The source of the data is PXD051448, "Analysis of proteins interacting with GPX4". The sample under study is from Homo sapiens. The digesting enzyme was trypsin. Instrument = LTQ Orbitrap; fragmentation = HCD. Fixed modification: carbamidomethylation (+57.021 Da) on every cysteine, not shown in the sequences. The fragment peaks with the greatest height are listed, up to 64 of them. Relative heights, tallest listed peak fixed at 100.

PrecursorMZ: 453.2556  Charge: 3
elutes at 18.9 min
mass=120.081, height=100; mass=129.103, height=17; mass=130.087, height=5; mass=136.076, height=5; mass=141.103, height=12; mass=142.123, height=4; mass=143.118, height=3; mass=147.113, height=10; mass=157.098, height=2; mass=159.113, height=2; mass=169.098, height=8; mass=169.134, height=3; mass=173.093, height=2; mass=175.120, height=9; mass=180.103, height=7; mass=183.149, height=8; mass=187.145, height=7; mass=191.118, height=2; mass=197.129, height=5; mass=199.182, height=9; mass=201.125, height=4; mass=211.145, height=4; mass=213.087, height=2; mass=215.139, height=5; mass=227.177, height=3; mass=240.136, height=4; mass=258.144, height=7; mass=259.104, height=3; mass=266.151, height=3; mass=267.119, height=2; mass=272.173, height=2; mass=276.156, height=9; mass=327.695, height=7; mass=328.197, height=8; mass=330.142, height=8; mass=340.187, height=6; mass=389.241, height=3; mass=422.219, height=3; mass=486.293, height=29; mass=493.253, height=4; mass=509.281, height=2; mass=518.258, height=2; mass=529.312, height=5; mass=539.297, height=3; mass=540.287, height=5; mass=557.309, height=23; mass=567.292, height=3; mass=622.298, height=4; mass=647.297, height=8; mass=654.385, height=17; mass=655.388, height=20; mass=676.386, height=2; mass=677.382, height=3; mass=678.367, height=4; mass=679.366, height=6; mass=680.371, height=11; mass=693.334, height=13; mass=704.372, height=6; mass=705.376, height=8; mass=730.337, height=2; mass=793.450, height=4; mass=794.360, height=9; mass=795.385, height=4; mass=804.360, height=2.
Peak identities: 147.113 [y1] | 276.156 [y2] | 389.241 [y3] | 486.293 [y4] | 654.385 [y6] | 327.695 [y6²⁺] | 557.309 [b6] | 704.372 [b7] | 129.103 [y1-H2O] | 130.087 [y1-NH3] | 258.144 [y2-H2O] | 211.145 [b2-NH3] | 539.297 [b6-H2O] | 529.312 [a6] | 141.103 [int. PA-CO] | 169.098 [int. PA] | 259.104 [int. NSG] | 266.151 [int. PAP] | 330.142 [int. NSGA] | 340.187 [int. PIE] | 120.081 [imm F]
Peptide: KVNSGAFPAPIEK
Conf.: very strong
Precursor mass error: +3.5 ppm | Share of listed intensity explained: 57% | Backbone bonds with an ion: 6 of 12 | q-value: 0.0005 | Observed mass: 1356.745 Da